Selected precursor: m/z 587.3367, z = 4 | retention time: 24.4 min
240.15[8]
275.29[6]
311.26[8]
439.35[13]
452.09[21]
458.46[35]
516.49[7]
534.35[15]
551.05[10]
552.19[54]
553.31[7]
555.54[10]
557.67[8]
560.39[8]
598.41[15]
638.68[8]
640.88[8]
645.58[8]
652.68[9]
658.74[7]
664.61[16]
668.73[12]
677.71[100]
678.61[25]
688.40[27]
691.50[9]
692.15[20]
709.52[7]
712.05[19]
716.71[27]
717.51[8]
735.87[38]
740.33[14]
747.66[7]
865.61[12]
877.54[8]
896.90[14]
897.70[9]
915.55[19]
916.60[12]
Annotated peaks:
275.29	y3
458.46	y10++
534.35	b19+++
555.54	b7
598.41	y20+++
652.68	b16++ or b8
664.61	y22+++
668.73	y15-H2O++
677.71	y15++
688.40	y23+++
712.05	y24+++
716.71	b17++
735.87	y25+++
747.66	y8
865.61	b11
896.90	y20++
915.55	y10
916.60	y10 13C
Suggested sequence: AAAAAAKPAAAKPAAAKPAAASKDAGK
Chance of being right: 99%
Theoretical neutral mass: 2345.3179 Da
Precursor error: -0.1 ppm
Explained intensity: 59%
Bond coverage: 10 of 26
Organism: Drosophila melanogaster
Neutral mass: 2345.318 Da

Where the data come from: The sample under study is from Drosophila melanogaster. Experimental condition: material: brain (adult neurons); genotype: elavGS-driven polyPR (90-100 repeats) with GSTAP tag; treatment: bait: polyPR; extract: tandem affinity purification (GSTAP). Proteolysis was carried out with trypsin. How were the spectra acquired? On LTQ Orbitrap Velos, using CID. MS2 resolution: low (0.5 m/z tolerance).